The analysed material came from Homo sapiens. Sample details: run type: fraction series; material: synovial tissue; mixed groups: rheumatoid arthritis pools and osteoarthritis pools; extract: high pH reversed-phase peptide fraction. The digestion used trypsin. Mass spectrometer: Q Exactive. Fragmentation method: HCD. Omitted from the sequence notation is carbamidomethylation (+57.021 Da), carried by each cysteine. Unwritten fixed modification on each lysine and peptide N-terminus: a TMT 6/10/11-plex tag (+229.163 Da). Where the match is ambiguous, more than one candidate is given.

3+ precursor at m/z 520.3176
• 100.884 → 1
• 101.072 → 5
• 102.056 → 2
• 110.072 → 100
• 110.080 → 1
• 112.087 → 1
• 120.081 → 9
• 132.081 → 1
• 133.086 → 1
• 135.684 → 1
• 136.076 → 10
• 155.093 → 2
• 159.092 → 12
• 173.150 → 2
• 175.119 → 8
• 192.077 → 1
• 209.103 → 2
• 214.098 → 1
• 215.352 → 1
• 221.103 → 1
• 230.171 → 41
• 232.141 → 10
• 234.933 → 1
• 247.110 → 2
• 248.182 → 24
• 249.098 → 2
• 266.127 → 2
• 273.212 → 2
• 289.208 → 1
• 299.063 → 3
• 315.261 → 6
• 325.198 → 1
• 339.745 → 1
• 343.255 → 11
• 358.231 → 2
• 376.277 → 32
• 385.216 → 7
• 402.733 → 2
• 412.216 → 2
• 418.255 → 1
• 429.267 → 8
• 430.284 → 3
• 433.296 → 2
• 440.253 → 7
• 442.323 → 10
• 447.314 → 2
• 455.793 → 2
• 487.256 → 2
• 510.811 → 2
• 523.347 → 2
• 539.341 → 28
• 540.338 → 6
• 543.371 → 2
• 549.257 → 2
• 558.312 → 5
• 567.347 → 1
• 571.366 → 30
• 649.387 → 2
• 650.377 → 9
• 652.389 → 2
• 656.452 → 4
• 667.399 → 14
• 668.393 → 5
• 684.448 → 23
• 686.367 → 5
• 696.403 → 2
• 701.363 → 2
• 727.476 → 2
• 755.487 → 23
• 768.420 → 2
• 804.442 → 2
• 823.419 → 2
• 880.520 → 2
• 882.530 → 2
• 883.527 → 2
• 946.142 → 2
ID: LVELAHQYK
Match probability: 99%
PTMs: only the fixed ones
Monoisotopic mass: 1557.9285 Da
Precursor error: +1.6 ppm
Explained intensity: 67%
Bonds covered: 8 of 8
Protein match: Apolipoprotein B-100 (APOB, P04114)
Position in protein: 2361-2369
Taxon: Homo sapiens
Observed mass: 1557.931 Da
Assigned peaks: 101.07 (immonium Q); 102.06 (immonium E); 110.07 (immonium H); 136.08 (immonium Y); 209.10 (AH internal); 230.17 (tag ion); 266.13 (HQ internal); 315.26 (a1); 343.26 (b1); 376.28 (y1); 402.73 (y4^2); 442.32 (b2); 510.81 (b7^2); 539.34 (y2); 543.37 (a3); 571.37 (b3); 649.39 (y3-18); 650.38 (y3-17); 656.45 (a4); 667.40 (y3); 684.45 (b4); 755.49 (b5)